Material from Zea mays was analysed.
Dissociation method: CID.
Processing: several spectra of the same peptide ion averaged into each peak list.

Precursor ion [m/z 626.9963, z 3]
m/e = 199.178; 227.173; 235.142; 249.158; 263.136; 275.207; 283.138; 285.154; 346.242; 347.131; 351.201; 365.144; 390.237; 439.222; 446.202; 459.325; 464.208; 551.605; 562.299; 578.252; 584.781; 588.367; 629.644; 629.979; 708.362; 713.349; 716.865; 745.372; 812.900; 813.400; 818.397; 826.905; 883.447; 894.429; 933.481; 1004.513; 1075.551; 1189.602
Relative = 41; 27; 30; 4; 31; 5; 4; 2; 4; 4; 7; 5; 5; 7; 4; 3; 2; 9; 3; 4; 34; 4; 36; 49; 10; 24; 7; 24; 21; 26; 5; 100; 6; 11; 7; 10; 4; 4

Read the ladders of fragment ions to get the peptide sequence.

A neutral mass of 1877.967 Da follows from the precursor at m/z 626.9963 with charge 3+.

y series (read from the C-terminus; start 19.018, water plus a proton):
y2 275.207: +256.189 = possibly K + K
y3 346.242: +71.035 = A
y4 459.325: +113.083 = L/I
y5 588.367: +129.042 = E
y(n) 933.481: +345.114 = residues not identified by this step
y(n) 1004.513: +71.032 = A
y(n) 1075.551: +71.038 = A
y(n) 1189.602: +114.051 = N
From the end of the y ladder to the whole peptide (MH+): 689.37 = residues not identified by this step

The b series is read from the N-terminus and starts from a proton (1.007):
b2 227.173: +226.166 = possibly L/I + L/I
b3 390.237: +163.064 = Y

Joining the ladders at b 390.237 and y 1189.602: 300.14 = residues not identified by this step

Putting the steps together: [226.166]Y[300.14]NAA[345.114]ELA[256.189]. This is not a full sequence. L = Leu or Ile.

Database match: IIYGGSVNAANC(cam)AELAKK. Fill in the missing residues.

226.166: II, 226.168 by calculation
300.14: GGSV, 300.143 by calculation
345.114: NC(cam)A, 345.111 by calculation
256.189: KK, 256.190 by calculation
The peptide's calculated mass is 1877.967 Da.

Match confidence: 0.99
Identified fragments: 199.178 -> a2+, 227.173 -> b2+, 275.207 -> y2+, 285.154 -> int(VNA), 346.242 -> y3+, 365.144 -> int(YGGS), 390.237 -> b3+, 459.325 -> y4+, 551.605 -> y16+++, 588.367 -> y5+, 716.865 -> y14++, 745.372 -> y15++, 818.397 -> y16-NH3++, 826.905 -> y16++, 883.447 -> y17++, 933.481 -> y8+, 1004.513 -> y9+, 1075.551 -> y10+, 1189.602 -> y11+